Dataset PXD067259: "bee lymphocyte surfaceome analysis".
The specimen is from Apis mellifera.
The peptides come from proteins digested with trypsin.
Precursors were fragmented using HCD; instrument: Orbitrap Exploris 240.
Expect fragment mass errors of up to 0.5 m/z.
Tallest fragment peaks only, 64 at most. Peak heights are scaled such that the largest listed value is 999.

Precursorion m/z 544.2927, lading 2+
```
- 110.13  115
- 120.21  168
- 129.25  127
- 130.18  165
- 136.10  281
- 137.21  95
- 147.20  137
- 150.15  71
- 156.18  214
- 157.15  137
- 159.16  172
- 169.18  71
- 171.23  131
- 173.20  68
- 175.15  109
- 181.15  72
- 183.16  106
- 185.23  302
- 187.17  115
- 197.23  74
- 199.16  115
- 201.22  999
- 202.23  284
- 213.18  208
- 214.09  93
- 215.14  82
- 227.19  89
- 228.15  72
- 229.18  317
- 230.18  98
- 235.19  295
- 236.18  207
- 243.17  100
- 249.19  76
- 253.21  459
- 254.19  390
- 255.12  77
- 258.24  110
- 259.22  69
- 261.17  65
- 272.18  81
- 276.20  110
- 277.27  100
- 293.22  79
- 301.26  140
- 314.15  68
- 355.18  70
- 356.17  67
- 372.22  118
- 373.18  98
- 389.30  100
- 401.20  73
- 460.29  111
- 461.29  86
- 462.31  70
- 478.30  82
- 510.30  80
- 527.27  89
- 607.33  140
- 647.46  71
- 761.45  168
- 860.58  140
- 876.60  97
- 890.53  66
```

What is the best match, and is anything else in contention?
DIVNWALEK - 0.99

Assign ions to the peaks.
y1 = 147.20, y2 = 276.20, y3 = 389.30, y4 = 460.29, b2 = 229.18, y2-H2O = 258.24, a2 = 201.22, imm. W = 159.16

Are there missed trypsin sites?
There are none.

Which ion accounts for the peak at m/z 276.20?
The ion at m/z 276.20 is y2, corresponding to the last 2 residues (EK), charge 1+.